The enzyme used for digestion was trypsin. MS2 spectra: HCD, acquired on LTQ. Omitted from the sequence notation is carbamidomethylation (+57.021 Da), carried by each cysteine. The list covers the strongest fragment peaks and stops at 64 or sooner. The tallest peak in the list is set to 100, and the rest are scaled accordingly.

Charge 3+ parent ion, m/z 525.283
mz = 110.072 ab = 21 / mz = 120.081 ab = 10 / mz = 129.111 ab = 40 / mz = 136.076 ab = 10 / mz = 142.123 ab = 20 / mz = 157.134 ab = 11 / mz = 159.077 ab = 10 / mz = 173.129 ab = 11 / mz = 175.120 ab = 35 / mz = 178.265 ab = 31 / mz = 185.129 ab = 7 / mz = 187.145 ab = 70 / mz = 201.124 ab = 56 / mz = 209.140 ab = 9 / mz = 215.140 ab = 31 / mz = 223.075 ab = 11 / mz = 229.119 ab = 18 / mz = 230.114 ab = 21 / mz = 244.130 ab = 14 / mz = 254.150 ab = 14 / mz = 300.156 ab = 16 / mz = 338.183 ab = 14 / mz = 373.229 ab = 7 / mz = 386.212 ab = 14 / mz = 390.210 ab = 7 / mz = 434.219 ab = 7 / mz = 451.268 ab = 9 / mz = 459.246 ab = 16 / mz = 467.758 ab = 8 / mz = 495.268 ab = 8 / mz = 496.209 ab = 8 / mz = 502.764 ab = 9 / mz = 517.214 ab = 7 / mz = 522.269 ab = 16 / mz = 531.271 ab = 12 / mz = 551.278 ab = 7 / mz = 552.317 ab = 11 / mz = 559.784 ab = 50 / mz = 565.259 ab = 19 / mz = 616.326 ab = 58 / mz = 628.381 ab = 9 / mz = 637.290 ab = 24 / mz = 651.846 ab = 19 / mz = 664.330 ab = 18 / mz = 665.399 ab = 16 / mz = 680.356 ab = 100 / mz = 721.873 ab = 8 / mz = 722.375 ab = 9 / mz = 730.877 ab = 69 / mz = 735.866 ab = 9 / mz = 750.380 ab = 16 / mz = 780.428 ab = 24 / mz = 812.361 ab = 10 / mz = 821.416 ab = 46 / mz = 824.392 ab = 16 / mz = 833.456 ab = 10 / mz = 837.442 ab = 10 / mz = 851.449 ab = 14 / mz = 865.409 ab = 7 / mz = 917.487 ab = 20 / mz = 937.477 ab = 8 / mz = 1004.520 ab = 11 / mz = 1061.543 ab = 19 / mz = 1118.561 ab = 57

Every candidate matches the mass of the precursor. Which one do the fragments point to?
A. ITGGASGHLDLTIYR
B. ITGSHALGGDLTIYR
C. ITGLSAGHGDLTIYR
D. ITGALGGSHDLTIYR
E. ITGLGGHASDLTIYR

Answer: D, ITGALGGSHDLTIYR.

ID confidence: near certain, 99%
Ions assigned:
  175.120 y_1
  338.183 y_2
  451.268 y_3
  552.317 y_4
  665.399 y_5
  780.428 y_6
  917.487 y_7
  459.246 y_7++
  1004.520 y_8
  502.764 y_8++
  1061.543 y_9
  531.271 y_9++
  1118.561 y_10
  559.784 y_10++
  616.326 y_11++
  651.846 y_12++
  680.356 y_13++
  730.877 y_14++
  215.140 b_2
  522.269 y_9-H2O++
  721.873 y_14-H2O++
  254.150 b_3-H2O
  187.145 a_2
  157.134 int AL-CO
  159.077 int TG
  185.129 int AL
  201.124 int DL-CO
  229.119 int DL
  230.114 int TGA
  110.072 immonium H
  136.076 immonium Y
  722.375 y_14-H2O++ 13C